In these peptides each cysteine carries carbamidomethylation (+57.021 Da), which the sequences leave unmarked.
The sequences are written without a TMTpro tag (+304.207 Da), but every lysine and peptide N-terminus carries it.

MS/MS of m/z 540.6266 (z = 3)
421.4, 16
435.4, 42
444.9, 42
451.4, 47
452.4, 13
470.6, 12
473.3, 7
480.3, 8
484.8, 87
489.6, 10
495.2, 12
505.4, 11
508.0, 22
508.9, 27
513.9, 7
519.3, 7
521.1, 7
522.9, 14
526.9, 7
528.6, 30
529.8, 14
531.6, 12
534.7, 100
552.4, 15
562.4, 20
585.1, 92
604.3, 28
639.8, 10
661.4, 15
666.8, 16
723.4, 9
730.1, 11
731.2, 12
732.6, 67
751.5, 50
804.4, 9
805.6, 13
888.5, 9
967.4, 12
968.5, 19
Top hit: GAEVAHFMNALR
Conf.: 0.99
Close rivals: none
Mods: only the fixed ones | Monoisotopic mass: 1618.8574 Da | Precursor error: +0.3 ppm | Species: Homo sapiens | Measured neutral mass: 1618.858 Da | Residues the ladder does not order: G1-E3, N9-A10
Annotated peaks: 473.3 y4 | 604.3 y5 | 751.5 y6 | 888.5 y7 | 444.9 y7++ | 480.3 y8++ | 529.8 y9++ | 562.4 b3 | 661.4 b4 | 732.6 b5 | 435.4 b6++ | 508.9 b7++ | 666.8 b10++ | 723.4 b11++ | 534.7 prec-H2O+++

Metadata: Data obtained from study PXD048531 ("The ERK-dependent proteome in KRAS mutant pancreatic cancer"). Material from Homo sapiens was analysed. Protein cleavage by trypsin. Tandem mass spectra were obtained on Orbitrap Fusion Lumos by means of CID fragmentation. Fragments were measured at unit resolution, so match them within 0.5 m/z.